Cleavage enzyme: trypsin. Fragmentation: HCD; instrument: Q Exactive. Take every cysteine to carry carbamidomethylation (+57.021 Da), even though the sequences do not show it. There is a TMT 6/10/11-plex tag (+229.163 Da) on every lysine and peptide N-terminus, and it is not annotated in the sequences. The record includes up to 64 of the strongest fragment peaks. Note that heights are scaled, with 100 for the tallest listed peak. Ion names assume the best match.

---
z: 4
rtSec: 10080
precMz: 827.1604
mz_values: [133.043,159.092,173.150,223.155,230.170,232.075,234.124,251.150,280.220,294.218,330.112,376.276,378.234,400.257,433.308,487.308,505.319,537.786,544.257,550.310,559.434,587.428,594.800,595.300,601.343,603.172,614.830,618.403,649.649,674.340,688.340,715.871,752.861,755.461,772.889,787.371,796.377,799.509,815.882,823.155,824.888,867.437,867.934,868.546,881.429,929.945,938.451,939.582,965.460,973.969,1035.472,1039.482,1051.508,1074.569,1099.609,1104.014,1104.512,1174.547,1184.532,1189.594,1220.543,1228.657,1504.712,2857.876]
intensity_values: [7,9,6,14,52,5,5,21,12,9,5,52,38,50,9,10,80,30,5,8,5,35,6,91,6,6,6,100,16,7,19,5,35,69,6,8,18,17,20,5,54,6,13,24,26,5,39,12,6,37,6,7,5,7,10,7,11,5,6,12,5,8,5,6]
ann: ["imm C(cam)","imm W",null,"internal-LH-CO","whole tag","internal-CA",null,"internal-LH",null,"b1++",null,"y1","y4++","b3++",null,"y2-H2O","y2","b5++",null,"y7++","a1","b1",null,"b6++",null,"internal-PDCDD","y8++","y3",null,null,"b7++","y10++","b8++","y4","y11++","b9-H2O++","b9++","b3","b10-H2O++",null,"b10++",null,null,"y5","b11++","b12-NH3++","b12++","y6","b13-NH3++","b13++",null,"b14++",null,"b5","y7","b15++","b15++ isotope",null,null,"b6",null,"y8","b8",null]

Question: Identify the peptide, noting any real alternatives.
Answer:
* KPDCDDWESGLNAMECALHLEK, firm

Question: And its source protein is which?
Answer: Ferritin heavy chain (FTH1, P02794), residues 88 to 109.